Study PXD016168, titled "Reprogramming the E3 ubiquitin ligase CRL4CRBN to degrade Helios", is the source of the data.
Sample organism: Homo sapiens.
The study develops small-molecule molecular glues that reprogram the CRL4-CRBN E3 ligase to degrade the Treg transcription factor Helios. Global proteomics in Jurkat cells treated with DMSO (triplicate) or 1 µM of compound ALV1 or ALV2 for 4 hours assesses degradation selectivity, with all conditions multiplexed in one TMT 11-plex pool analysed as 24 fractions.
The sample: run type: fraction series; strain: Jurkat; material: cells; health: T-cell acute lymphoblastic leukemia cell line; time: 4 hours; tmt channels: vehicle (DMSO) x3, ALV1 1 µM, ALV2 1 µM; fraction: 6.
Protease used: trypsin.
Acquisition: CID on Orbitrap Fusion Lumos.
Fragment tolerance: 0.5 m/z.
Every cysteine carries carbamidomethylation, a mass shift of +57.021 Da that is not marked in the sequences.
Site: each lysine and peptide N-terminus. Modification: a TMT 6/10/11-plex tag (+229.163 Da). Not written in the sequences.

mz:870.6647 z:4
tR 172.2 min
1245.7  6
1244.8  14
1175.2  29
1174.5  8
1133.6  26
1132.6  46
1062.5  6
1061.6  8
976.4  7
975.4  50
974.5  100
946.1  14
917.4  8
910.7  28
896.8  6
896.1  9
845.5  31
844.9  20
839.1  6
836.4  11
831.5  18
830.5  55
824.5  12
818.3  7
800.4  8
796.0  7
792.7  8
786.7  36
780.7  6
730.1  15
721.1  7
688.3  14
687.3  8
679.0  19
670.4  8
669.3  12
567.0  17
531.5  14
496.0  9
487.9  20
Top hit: LCLSTDAAAPQTMVMPGGCTTIPESDLEER [about even]
Fragment annotation:
487.9 y8++
496.0 b7++
531.5 b8++
567.0 b9++
830.5 y15++
910.7 b15++
946.1 y17++
974.5 y8
975.4 y8 iso1
1061.6 b8
1062.5 b8 iso1
1132.6 b9
1133.6 b9 iso1
1174.5 y21++
1244.8 b22-H2O++